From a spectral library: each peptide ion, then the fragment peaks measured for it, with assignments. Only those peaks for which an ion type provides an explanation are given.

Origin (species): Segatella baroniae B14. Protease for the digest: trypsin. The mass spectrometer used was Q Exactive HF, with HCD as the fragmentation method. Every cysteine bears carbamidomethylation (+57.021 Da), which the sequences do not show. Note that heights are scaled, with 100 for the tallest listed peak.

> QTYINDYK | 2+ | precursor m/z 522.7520
74.061 : 5 [imm(T)]
84.045 : 14 [imm(Q-NH3)]
84.081 : 22 [imm(K-NH3)]
86.097 : 71 [imm(L/I)]
101.071 : 12 [a1]
129.102 : 29 [y1-H2O]
130.086 : 17 [y1-NH3]
136.076 : 100 [imm(Y)]
147.113 : 30 [y1]
202.118 : 6 [a2]
212.103 : 17 [b2-H2O]
213.087 : 4 [b2-NH3]
230.077 : 8 [int(ND)]
230.113 : 5 [b2]
249.160 : 14 [int(YI-CO)]
277.155 : 4 [int(YI)]
292.166 : 6 [y2-H2O]
310.176 : 62 [y2]
343.161 : 8 [int(IND)]
375.167 : 9 [b3-H2O]
425.203 : 9 [y3]
488.252 : 5 [b4-H2O]
513.748 : 14 [prec-H2O++]
539.246 : 38 [y4]
602.294 : 5 [b5-H2O]
652.330 : 24 [y5]
717.320 : 23 [b6-H2O]
815.394 : 15 [y6]
Conf.: secure

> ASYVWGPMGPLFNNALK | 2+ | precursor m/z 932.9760
129.103 : 8 [y1-H2O]
136.076 : 50 [imm(Y)]
147.113 : 6 [y1]
159.091 : 13 [imm(W)]
286.122 : 4 [int(GPM)]
304.130 : 52 [b3-H2O]
322.140 : 28 [b3]
350.172 : 5 [int(SYV)]
393.213 : 16 [a4]
421.208 : 15 [b4]
445.279 : 4 [y4]
559.322 : 14 [y5]
601.328 : 13 [y11++]
607.287 : 12 [b5]
629.832 : 8 [y12++]
664.309 : 13 [b6]
706.392 : 15 [y6]
714.358 : 10 [y13-NH3++]
916.530 : 31 [y8]
949.428 : 4 [b9]
956.522 : 5 [y9-NH3]
973.548 : 48 [y9]
1104.595 : 9 [y10]
1184.626 : 9 [y11-NH3]
1201.641 : 65 [y11]
1241.642 : 11 [y12-NH3]
1258.665 : 100 [y12]
1427.716 : 6 [y13-NH3]
1444.745 : 43 [y13]
Conf.: secure